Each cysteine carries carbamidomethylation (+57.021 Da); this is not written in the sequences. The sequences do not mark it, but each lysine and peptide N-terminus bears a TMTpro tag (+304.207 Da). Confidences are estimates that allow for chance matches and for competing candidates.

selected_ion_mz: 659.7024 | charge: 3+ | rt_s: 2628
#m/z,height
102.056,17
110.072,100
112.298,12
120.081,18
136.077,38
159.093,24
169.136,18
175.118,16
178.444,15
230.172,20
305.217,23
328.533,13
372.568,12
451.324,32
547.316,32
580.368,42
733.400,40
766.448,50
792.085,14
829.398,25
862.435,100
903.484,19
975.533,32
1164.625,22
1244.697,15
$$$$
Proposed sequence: NGAWEIVHWEK
How sure: very strong, 99%
Theoretical neutral mass: 1976.0765 Da; Intensity explained: 70%; Backbone bonds with an ion: 8 of 10; Precursor neutral mass: 1976.085 Da; Order taken from the database: N1-A3
Assignments:
451.324 → y1
580.368 → y2
766.448 → y3
903.484 → y4
1244.697 → y7
547.316 → b3
733.400 → b4
862.435 → b5
975.533 → b6
102.056 → immonium E
110.072 → immonium H
159.093 → immonium W
305.217 → cleaved tag

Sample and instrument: The sample was obtained from Mus musculus. The digesting enzyme was trypsin. What were the spectra measured on? Orbitrap Fusion Lumos.